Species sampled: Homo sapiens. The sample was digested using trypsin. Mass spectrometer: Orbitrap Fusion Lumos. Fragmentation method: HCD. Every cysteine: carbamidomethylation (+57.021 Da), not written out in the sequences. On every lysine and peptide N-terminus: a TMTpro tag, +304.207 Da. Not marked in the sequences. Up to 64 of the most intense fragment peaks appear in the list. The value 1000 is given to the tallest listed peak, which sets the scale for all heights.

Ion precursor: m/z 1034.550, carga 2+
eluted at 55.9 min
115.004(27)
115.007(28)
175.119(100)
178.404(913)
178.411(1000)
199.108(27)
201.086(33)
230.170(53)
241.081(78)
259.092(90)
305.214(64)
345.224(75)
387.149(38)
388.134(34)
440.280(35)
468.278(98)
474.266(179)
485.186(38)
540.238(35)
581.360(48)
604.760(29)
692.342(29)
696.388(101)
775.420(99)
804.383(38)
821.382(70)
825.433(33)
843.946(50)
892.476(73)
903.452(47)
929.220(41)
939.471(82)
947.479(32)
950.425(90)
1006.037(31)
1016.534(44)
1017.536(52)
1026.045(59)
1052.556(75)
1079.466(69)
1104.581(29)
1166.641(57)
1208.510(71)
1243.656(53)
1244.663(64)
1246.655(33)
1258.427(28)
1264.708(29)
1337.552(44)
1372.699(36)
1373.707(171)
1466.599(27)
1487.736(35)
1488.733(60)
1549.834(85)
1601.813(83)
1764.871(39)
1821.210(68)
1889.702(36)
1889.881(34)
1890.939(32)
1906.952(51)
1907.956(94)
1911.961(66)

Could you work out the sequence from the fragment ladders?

Precursor record: m/z 1034.550 | charge 2+ | neutral mass 2067.085 Da.

Beginning at water plus a proton (19.018), read the y ions from the C-terminus:
y1 175.119: +156.101 = R
y3 345.224: +170.105 = a gap that could be A + V, or G + L/I
y4 474.266: +129.042 = E
y? 804.383: +330.117 = a gap, not read here
y? 903.452: +99.069 = V
y? 1016.534: +113.082 = L/I
y? 1243.656: +227.122 = a gap that could be A + R, or L/I + N, or Q + V
y? 1372.699: +129.043 = E
y? 1487.736: +115.037 = a mass that would fit D
Gap from the last y ion to MH+: 580.36 = a gap that could be L/I + Y, after taking off the terminal +304.21

The b series goes from the N-terminus, and its starting value is a proton (1.007):
b1 468.278: +467.271 = Y with the terminal +304.21
b2 581.360: +113.082 = L/I
b3 696.388: +115.028 = a mass that would fit D
b4 825.433: +129.045 = E
b5 939.471: +114.038 = N
b6 1052.556: +113.085 = L/I
b8 1264.708: +212.152 = a gap that could be L/I + V

Combined: YL[gap 115.028]ENLLV[gap 330.117]E[gap 170.105]R. These steps give only the mass of each gap. Leu and Ile weigh the same, so both are written L.

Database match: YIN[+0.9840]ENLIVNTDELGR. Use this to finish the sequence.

N[+0.9840] accounts for the 115.028 gap (calc. 115.027).
NTD accounts for the 330.117 gap (calc. 330.118).
LG accounts for the 170.105 gap (calc. 170.106).
Calculated mass 2067.081 Da; observed 2067.085 Da.

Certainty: firm, 99%
Marked peaks: 175.119 is y(1) | 345.224 is y(3) | 474.266 is y(4) | 804.383 is y(7) | 903.452 is y(8) | 1016.534 is y(9) | 1243.656 is y(11) | 1372.699 is y(12) | 1487.736 is y(13) | 468.278 is b(1) | 581.360 is b(2) | 696.388 is b(3) | 825.433 is b(4) | 939.471 is b(5) | 1052.556 is b(6) | 1264.708 is b(8) | 440.280 is a(1) | 305.214 is whole tag | 1017.536 is y(9) isotope | 1244.663 is y(11) isotope | 1488.733 is y(13) isotope